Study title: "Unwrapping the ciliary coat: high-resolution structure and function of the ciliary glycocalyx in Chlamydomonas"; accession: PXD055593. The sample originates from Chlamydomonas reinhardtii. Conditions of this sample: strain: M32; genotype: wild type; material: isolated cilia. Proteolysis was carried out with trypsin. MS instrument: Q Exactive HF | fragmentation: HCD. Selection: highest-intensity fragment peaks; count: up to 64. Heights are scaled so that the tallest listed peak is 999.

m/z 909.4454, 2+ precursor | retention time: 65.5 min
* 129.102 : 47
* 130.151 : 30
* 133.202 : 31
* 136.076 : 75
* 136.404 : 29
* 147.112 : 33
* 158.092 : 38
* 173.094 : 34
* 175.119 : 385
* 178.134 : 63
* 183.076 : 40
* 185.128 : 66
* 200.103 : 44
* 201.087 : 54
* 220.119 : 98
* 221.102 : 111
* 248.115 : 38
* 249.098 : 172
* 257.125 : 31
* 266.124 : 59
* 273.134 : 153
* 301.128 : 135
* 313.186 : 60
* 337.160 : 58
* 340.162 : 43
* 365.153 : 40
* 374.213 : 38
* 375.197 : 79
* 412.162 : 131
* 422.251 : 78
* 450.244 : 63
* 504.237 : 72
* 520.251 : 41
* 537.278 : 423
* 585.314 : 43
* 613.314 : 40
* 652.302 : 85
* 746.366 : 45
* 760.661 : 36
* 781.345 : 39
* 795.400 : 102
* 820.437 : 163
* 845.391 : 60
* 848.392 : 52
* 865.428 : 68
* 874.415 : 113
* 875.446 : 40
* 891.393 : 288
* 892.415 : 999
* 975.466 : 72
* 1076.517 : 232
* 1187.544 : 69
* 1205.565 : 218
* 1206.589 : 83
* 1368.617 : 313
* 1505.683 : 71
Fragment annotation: 175.119 = y1 | 375.197 = y3 | 504.237 = y4 | 746.366 = y6 | 874.415 = y8 | 975.466 = y9 | 1076.517 = y10 | 1205.565 = y11 | 1368.617 = y12 | 1505.683 = y13 | 185.128 = b2 | 313.186 = b3 | 450.244 = b4 | 613.314 = b5 | 158.092 = y1-17 | 1187.544 = y11-18 | 422.251 = a4 | 585.314 = a5 | 337.160 = internal-AQH | 136.076 = immonium Y
Peptide call: IAQHYETTGALEEAER [0.99]
PTMs: none | Error: +9.4 ppm | Share of listed intensity explained: 36% | Cleavages seen: 11 of 15 | From protein: Intraflagellar transport protein 172 (IFT172, Q5DM57) | Residues: 922-937 | Observed mass: 1816.876 Da